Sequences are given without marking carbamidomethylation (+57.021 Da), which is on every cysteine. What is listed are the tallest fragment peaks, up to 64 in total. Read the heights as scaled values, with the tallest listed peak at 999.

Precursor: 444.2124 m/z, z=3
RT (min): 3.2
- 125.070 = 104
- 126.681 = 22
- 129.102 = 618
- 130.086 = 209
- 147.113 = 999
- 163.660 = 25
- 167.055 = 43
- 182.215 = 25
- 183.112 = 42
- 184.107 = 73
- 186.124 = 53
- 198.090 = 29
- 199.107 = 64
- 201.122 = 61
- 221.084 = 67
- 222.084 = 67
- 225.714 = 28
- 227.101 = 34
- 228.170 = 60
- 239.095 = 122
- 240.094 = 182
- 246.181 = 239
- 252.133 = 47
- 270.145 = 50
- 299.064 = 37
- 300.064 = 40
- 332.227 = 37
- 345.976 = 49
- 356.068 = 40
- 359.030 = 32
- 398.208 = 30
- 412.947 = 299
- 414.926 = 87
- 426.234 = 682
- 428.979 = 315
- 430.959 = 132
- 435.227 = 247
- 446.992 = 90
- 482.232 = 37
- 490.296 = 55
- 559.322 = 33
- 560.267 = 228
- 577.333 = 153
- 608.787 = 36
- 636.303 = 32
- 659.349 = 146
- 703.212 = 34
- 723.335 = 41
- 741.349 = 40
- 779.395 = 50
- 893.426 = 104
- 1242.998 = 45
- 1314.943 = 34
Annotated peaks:
147.113	y1
332.227	y3
490.296	y5
577.333	y6
779.395	y8
893.426	y9
560.267	y11^2
608.787	y12^2
129.102	y1-H2O
130.086	y1-NH3
559.322	y6-H2O
184.107	a2
Leading candidate: NPPENSDSGTGKK
Confidence: 99%
Modifications: none
Molecular formula: C53H87N17O23
Precursor error: -0.5 ppm
Intensity explained: 40%
Bond coverage: 8 of 12
From protein: Eukaryotic translation initiation factor 5 (EIF5, P55010)
Location: 144-156
Species: Homo sapiens
Precursor neutral mass: 1329.615 Da
Residues the ladder does not order: P3-E4, S6-D7, G9-T10, G11-K12

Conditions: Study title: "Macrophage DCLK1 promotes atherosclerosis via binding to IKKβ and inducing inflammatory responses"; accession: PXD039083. Taxonomy: Homo sapiens. The sample: strain: HEK293T; material: cell lysate immunoprecipitate; genotype: Flag-DCLK1 overexpression; extract: co-immunoprecipitation. Protease: trypsin. Mass spectrometer: Q Exactive Plus. Fragmentation method: HCD.